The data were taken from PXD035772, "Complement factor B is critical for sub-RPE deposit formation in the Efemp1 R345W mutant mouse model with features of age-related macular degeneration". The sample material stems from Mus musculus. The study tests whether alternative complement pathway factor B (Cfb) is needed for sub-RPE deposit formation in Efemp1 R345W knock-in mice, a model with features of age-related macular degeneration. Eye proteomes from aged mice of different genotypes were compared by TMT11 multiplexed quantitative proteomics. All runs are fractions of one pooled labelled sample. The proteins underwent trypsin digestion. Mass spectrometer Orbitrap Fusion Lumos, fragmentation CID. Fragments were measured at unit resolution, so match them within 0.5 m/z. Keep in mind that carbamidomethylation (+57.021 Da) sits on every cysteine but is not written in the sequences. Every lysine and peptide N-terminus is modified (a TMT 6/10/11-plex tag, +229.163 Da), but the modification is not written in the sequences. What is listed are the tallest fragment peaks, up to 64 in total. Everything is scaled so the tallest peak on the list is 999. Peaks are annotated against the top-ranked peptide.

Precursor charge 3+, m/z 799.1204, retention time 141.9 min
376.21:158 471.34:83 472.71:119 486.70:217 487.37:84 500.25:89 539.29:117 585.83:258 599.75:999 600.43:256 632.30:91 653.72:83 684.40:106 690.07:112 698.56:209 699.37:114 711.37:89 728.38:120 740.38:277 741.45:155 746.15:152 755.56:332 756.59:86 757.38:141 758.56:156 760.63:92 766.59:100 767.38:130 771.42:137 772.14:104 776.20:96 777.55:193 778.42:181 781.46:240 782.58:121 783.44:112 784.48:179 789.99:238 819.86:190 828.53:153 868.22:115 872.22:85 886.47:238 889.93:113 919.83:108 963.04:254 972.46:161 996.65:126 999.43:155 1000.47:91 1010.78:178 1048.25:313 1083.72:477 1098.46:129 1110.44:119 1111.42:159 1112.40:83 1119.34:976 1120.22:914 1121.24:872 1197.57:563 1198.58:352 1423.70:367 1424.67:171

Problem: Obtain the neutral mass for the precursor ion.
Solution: Take the m/z, subtract 1.00728, multiply what remains by 3, and you get 2394.339 Da.

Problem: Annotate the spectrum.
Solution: 376.21 y1 | 471.34 b3 | 486.70 b6^2 | 500.25 y5^2 | 539.29 y2 | 599.75 b8^2 or y7^2 | 690.07 b10-H2O^2 | 740.38 y3-NH3 | 741.45 y3-NH3+i | 755.56 b11^2 | 757.38 y3 | 819.86 b12^2 | 886.47 y4 | 919.83 y11^2 or b13-H2O^2 | 963.04 y12^2 | 972.46 b6 | 999.43 y5 | 1000.47 y5+i | 1010.78 b14^2 or y13-H2O^2 | 1048.25 y14^2 | 1197.57 y7 | 1198.58 y7+i | 1423.70 y9 | 1424.67 y9+i

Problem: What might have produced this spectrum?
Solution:
* AGISGKPEPTIEW(+31.99)YK	90%

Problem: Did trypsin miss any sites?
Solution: None.